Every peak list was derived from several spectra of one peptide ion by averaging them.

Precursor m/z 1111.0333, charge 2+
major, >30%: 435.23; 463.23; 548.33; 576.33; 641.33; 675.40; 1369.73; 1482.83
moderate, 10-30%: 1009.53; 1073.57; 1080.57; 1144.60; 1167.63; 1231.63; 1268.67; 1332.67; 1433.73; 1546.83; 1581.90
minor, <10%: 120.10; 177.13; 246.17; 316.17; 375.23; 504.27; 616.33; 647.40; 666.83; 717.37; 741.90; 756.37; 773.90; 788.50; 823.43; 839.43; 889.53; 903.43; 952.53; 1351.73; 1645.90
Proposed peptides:
  Q(pyro)FGFIVLTTSAGIM(ox)DHEEAR: firm
PTMs: cyclisation to pyroglutamate on Q1 and oxidation on M14
Protein match: Small ribosomal subunit protein uS8 (Rps15a, P62246)
Taxon: Rattus norvegicus
Order not fixed by the main ion series: Q1-G3, G12-I13, A19-R20
Assignments: y2 at 246.17, y3 at 375.23, y4 at 504.27, y5 at 641.33, y6 at 756.37, y7 at 903.43, y9 at 1073.57, y10 at 1144.60, y11 at 1231.63, y11++ at 616.33, y12 at 1332.67, y12++ at 666.83, y13 at 1433.73, y13++ at 717.37, y14 at 1546.83, y14++ at 773.90, y15 at 1645.90, y15++ at 823.43, b3 at 316.17, b4 at 463.23, b5 at 576.33, b6 at 675.40, b7 at 788.50, b8 at 889.53, a4 at 435.23, a5 at 548.33, a6 at 647.40, imm(F) at 120.10

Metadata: The sample is from Rattus norvegicus. Acquired with CID fragmentation. Fragment masses are of low resolution, good to about 0.5 m/z.